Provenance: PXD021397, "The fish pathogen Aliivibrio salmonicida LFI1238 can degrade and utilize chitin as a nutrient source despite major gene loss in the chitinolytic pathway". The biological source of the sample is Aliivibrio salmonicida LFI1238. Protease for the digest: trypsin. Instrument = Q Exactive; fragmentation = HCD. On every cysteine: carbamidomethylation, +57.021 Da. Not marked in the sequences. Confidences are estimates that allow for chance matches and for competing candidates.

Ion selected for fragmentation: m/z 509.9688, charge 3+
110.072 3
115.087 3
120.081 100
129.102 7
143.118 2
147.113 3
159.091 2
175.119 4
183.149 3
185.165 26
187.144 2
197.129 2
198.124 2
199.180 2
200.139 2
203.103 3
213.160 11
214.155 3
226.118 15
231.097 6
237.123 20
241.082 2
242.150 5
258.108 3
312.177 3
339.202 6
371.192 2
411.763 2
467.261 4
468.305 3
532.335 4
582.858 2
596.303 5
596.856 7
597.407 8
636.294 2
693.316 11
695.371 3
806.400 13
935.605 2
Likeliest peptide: KKQIVPQLQEVFA
Posterior probability: 99%
Mods: none; Organism: Aliivibrio salmonicida; Residues the ladder does not order: Q3-V5, P6-Q7, F12-A13
Matched peaks:
ion	m/z
Imm-F	120.081
b2++	129.102
int IV-CO	185.165
int VP	197.129
int PQ-CO	198.124
int IV	213.160
int QI-CO	214.155
int PQ	226.118
y2	237.123
int QI	242.150
int QE	258.108
int PQL	339.202
int LQE	371.192
b7++	411.763
int PQLQ	467.261
b8++	468.305
b9++	532.335
int PQLQE	596.303
b10++	596.856
b5	597.407
int PQLQEV	695.371
b8	935.605